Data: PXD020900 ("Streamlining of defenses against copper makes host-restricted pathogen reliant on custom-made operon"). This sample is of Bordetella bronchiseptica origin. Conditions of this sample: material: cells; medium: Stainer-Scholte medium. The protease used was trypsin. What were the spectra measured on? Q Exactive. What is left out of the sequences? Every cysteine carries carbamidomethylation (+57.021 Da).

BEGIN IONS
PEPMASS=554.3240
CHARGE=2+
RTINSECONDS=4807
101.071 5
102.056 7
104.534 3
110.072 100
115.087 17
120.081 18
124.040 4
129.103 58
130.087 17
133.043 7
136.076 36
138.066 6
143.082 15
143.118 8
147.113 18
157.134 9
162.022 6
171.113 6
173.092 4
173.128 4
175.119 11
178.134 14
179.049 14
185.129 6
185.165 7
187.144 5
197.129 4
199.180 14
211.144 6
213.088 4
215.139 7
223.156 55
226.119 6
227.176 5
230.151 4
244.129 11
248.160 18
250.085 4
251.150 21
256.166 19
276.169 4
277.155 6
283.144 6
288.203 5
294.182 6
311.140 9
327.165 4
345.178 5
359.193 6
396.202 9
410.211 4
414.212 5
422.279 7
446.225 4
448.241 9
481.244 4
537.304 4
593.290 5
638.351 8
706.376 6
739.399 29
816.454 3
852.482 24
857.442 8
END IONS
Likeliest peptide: AAILTTDKFK
Match confidence: 99%
Mods: none; Chemical formula: C51H86N12O15; Monoisotopic mass: 1106.6336 Da; Intensity explained: 34%; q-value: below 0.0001; From protein: Beta sliding clamp (dnaN, A0ABR4RHB0); Protein positions: 274-283; Species: Bordetella bronchiseptica; Observed mass: 1106.633 Da
Fragment matches:
115.09  a2
120.08  imm F
129.10  y1-18
130.09  y1-17
143.08  b2
147.11  y1
256.17  b3
276.17  y2-18
277.16  y2-17
294.18  y2
327.17  int TDK-18
345.18  int TDK
422.28  y3
446.23  int TTDK
537.30  y4
638.35  y5
739.40  y6
852.48  y7